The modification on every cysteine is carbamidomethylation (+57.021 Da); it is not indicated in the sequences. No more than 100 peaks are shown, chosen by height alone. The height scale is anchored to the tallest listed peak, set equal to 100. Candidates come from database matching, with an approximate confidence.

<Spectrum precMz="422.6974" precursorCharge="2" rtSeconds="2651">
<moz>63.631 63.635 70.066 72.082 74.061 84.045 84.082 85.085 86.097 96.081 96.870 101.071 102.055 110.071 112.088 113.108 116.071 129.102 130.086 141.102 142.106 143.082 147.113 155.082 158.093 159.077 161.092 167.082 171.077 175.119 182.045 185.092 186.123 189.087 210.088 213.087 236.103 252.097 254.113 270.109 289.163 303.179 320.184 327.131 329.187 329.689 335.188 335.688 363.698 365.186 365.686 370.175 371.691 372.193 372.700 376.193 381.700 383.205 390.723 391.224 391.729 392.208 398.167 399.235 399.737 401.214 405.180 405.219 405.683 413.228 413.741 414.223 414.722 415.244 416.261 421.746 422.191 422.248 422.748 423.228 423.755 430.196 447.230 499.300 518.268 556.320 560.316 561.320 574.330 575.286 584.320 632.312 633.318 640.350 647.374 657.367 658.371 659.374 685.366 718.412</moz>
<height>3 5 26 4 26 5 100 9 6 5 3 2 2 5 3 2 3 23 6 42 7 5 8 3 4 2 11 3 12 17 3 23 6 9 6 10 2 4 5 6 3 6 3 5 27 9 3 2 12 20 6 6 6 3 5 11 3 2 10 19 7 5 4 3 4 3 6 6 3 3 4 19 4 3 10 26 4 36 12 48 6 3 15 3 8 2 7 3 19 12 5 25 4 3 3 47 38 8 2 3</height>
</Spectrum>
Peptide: DPGGAASGGR
ID confidence: 0.90
Could also be: nothing close
Elemental formula: C32H53N13O14
Precursor mass error: -3.8 ppm
Explained intensity: 21%
Backbone bonds with an ion: 8 of 9
Order not shown by the fragments: none
Marked peaks: 70.066 (imm. P) | 112.088 (imm. R-NH3) | 158.093 (y1-NH3) | 175.119 (y1) | 185.092 (a2) | 213.087 (b2) | 252.097 (b3-H2O) | 270.109 (b3) | 289.163 (y3) | 327.131 (b4) | 365.186 (y9++) | 365.686 (y9++ 13C) | 370.175 (a5) | 376.193 (y4) | 398.167 (b5) | 447.230 (y5) | 518.268 (y6) | 575.286 (y7) | 632.312 (y8) | 633.318 (y8 13C)

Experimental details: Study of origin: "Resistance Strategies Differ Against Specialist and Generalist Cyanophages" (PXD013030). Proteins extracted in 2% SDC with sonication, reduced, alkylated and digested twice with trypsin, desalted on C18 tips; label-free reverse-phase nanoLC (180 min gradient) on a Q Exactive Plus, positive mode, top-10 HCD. Sample details: organism: Synechococcus; treatment: cyanophage infection. Protein digestion was performed with trypsin. Precursor fragmentation: HCD.